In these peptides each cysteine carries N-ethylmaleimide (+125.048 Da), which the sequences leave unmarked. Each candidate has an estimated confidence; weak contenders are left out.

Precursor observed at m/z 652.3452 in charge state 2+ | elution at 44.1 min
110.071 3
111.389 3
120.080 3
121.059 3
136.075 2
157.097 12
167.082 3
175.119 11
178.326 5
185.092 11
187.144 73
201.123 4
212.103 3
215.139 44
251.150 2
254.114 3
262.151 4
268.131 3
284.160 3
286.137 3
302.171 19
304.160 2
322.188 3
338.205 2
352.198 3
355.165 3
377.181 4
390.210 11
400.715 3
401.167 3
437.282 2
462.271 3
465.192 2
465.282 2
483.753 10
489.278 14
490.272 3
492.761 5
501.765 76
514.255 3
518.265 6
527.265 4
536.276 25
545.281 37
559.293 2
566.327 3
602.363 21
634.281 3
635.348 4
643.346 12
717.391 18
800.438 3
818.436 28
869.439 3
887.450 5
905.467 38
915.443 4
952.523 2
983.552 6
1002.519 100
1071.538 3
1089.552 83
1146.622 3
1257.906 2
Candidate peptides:
* TLSPSTDLVQSR - 99%
PTMs: none
Precursor error: -1.6 ppm
Share of listed intensity explained: 84%
Precursor neutral mass: 1302.676 Da
Fragment annotation:
| m/z | ion |
|---|---|
| 1002.519 | y9+ |
| 1089.552 | y10+ |
| 501.765 | y9++ |
| 187.144 | a2+ |
| 215.139 | b2+ |
| 905.467 | y8+ |
| 545.281 | y10++ |
| 818.436 | y7+ |
| 536.276 | y10-H2O++ |
| 602.363 | y5+ |
| 302.171 | b3+ |
| 717.391 | y6+ |
| 489.278 | y4+ |
| 157.097 | internal SP-CO |
| 643.346 | p-H2O++ |
| 390.210 | y3+ |
| 175.119 | y1+ |
| 185.092 | internal SP |
| 492.761 | y9-H2O++ |
| 262.151 | y2+ |
| 201.123 | internal LS |
| 284.160 | b3-H2O+ |
| 400.715 | y7-H2O++ |
| 1071.538 | y10-H2O+ |
| 401.167 | internal PSTD |
| 167.082 | internal SP-H2O |
| 514.255 | internal PSTDL |

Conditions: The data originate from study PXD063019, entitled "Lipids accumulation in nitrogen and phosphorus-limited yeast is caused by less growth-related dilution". Species listed for the study: Yarrowia lipolytica and Rhodotorula toruloides. The sample: strain: IFO0880; material: cells; method: label-free data-dependent acquisition, Orbitrap Fusion Lumos. Proteolytic enzyme: trypsin. The experiment used HCD for fragmentation.